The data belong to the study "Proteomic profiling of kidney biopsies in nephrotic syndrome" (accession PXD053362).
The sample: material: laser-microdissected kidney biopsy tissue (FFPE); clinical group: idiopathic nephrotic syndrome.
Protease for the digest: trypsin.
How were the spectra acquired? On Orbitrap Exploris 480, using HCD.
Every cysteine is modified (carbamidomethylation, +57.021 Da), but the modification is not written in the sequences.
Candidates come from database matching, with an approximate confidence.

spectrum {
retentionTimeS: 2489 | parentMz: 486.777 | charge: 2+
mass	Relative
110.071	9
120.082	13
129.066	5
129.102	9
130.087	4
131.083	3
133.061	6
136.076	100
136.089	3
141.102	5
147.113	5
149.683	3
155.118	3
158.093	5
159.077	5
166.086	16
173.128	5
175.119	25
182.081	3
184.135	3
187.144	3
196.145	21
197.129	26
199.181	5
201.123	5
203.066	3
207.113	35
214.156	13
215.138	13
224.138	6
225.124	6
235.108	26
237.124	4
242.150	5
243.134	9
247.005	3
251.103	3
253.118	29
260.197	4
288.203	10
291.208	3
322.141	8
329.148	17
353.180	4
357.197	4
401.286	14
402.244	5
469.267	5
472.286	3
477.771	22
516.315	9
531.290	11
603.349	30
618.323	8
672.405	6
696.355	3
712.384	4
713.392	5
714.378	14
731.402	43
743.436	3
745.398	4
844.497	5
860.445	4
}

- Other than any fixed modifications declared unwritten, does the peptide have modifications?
  No, nothing to report.

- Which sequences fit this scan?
  QLQSDLLR (99%)

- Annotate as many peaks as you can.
  731.402,y6
603.349,y5
175.119,y1
477.771,parent-H2O^2
401.286,y3
714.378,y6-NH3
214.156,a2
288.203,y2
516.315,y4
224.138,b2-H2O
225.124,b2-NH3
242.150,b2
713.392,y6-H2O
844.497,y7
158.093,y1-NH3
353.180,b3-NH3
357.197,y6-H2O^2

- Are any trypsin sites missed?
  Zero.